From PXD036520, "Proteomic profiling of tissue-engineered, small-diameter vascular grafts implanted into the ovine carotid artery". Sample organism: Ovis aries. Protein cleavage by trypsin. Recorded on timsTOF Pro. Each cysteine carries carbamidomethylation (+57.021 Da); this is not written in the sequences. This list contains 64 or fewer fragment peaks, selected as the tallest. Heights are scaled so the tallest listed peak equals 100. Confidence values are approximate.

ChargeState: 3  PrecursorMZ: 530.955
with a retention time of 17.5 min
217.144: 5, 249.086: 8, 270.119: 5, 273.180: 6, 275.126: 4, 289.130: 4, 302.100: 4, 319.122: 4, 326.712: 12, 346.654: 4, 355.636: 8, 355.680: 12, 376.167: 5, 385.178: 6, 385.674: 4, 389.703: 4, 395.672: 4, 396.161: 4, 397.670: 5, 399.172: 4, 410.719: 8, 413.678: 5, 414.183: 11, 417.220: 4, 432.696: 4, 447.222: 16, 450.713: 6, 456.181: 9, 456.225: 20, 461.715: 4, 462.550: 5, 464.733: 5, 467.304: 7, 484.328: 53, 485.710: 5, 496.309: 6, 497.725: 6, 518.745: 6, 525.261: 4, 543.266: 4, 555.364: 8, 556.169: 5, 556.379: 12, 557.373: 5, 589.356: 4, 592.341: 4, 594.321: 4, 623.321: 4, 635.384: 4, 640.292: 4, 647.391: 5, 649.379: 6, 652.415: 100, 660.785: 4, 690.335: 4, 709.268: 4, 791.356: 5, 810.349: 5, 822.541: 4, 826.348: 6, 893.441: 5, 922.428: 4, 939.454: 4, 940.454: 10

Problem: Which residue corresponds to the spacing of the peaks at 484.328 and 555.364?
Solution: gap=71.036; residue=alanine (A); residue mass=71.037

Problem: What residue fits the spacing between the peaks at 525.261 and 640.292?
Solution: Delta = 115.031; match: asparagine (N) with deamidation (residue mass 115.027).

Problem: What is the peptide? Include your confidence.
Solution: CKVHN[+0.9840]EGLPAPIVR - 98%

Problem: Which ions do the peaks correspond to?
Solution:
652.415	y6
484.328	y4
326.712	y6^2+
555.364	y5
467.304	y4-NH3
518.745	b9^2+
826.348	b7
376.167	b6-H2O^2+
413.678	b7^2+
289.130	b2
635.384	y6-NH3
461.715	b8-NH3^2+
525.261	b4
939.454	b8
640.292	b5
302.100	N[+0.9840]EG internal

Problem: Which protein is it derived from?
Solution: Uncharacterized protein (A0AC11DIZ4), residues 171 to 184 (other genes whose proteins hold it: 2).